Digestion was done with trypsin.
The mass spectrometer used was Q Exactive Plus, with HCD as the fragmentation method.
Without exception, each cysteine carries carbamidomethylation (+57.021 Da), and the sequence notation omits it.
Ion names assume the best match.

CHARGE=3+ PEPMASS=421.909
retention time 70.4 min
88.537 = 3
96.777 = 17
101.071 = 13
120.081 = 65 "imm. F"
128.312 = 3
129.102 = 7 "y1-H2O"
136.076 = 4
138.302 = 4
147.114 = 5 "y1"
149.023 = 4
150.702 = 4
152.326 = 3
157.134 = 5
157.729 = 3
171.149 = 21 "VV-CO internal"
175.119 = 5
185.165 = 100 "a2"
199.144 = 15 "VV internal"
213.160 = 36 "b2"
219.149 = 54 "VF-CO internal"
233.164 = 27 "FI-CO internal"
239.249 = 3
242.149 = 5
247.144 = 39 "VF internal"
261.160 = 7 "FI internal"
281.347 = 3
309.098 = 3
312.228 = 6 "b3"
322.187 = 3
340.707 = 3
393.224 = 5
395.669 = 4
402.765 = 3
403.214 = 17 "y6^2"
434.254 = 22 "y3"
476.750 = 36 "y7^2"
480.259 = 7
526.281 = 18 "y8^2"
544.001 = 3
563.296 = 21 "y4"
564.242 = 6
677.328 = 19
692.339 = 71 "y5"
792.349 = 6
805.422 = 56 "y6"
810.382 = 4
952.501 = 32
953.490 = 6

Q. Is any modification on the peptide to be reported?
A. Negative.

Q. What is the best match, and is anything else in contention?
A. {"IVVFIEEMRK": "99%"}